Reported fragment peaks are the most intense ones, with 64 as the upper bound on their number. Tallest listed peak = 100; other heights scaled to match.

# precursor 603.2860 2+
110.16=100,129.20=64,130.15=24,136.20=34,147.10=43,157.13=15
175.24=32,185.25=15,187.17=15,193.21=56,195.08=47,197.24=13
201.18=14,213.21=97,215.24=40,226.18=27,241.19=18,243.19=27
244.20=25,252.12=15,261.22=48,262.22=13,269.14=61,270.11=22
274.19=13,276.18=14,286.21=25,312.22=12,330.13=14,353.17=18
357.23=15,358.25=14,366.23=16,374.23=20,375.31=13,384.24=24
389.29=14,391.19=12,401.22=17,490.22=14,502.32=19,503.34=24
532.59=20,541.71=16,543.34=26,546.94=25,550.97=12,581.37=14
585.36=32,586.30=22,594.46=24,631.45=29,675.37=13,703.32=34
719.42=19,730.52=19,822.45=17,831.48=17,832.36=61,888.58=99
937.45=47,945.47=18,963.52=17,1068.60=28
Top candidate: HMDYGVQ(+0.98)INK - fairly confident
PTMs: deamidation on Q7
Elemental formula: C52H80N14O17S
Precursor error: +2.3 ppm
Explained intensity: 38%
Bond coverage: 7 of 9
Residues the ladder does not order: Y4-V6
Peaks accounted for:
110.16=100 "unassigned",129.20=64 "y1-H2O",130.15=24 "unassigned",136.20=34 "immonium Y",147.10=43 "y1",157.13=15 "unassigned"
175.24=32 "unassigned",185.25=15 "unassigned",187.17=15 "unassigned",193.21=56 "unassigned",195.08=47 "unassigned",197.24=13 "unassigned"
201.18=14 "unassigned",213.21=97 "unassigned",215.24=40 "unassigned",226.18=27 "unassigned",241.19=18 "a2",243.19=27 "y2-H2O"
244.20=25 "unassigned",252.12=15 "unassigned",261.22=48 "y2",262.22=13 "unassigned",269.14=61 "b2",270.11=22 "unassigned"
274.19=13 "unassigned",276.18=14 "unassigned",286.21=25 "unassigned",312.22=12 "unassigned",330.13=14 "unassigned",353.17=18 "unassigned"
357.23=15 "y3-NH3",358.25=14 "unassigned",366.23=16 "b3-H2O",374.23=20 "y3",375.31=13 "unassigned",384.24=24 "b3"
389.29=14 "unassigned",391.19=12 "unassigned",401.22=17 "unassigned",490.22=14 "unassigned",502.32=19 "unassigned",503.34=24 "y4"
532.59=20 "unassigned",541.71=16 "unassigned",543.34=26 "unassigned",546.94=25 "unassigned",550.97=12 "unassigned",581.37=14 "unassigned"
585.36=32 "y5-NH3",586.30=22 "unassigned",594.46=24 "precursor-H2O 2+",631.45=29 "unassigned",675.37=13 "a6",703.32=34 "b6"
719.42=19 "unassigned",730.52=19 "unassigned",822.45=17 "y7",831.48=17 "unassigned",832.36=61 "b7",888.58=99 "unassigned"
937.45=47 "y8",945.47=18 "b8",963.52=17 "unassigned",1068.60=28 "y9"

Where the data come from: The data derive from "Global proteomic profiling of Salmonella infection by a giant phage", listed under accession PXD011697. Origin (species): Salmonella phage SPN3US. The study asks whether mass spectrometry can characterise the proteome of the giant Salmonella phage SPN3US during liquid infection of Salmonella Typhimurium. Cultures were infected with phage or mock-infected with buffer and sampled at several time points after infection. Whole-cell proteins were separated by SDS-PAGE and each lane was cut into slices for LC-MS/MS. Recorded for this sample: material: cells; medium: M9CA medium with glucose. Protein cleavage by trypsin. Which instrument? Orbitrap Fusion Lumos. Fragments were measured at unit resolution, so match them within 0.5 m/z.